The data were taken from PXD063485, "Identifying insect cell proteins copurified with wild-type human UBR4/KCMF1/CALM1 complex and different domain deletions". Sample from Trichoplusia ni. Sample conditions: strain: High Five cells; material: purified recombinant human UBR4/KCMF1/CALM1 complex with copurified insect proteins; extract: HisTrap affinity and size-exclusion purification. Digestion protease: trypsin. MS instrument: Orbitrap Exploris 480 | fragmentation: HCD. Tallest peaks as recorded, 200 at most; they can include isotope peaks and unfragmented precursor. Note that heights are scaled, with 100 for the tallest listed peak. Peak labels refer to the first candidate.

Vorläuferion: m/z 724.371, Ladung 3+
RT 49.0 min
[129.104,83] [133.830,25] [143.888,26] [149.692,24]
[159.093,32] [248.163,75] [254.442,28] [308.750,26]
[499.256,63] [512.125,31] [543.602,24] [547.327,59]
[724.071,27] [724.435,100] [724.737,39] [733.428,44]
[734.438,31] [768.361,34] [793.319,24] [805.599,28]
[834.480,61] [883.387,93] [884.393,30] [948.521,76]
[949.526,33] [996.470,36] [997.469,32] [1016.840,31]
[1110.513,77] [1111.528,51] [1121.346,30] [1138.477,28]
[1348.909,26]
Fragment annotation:
  129.104 y1-H2O+
  159.093 immonium W
  248.163 y2+
  499.256 b5+
  547.327 y4+
  733.428 y6+
  768.361 b8+
  834.480 y7+
  883.387 b9+
  884.393 b9+ isotope
  948.521 y8+
  949.526 y8+ isotope
  996.470 b10+
  997.469 b10+ isotope
  1110.513 b11+
Interpretation: KASPDPN(+0.98)GDLNLNTSVWLTK 95%
PTMs: deamidation on N7 | Monoisotopic mass: 2170.0906 Da | Intensity explained: 58% | Bond coverage: 10 of 19 | Taxon: Trichoplusia ni | Precursor neutral mass: 2170.091 Da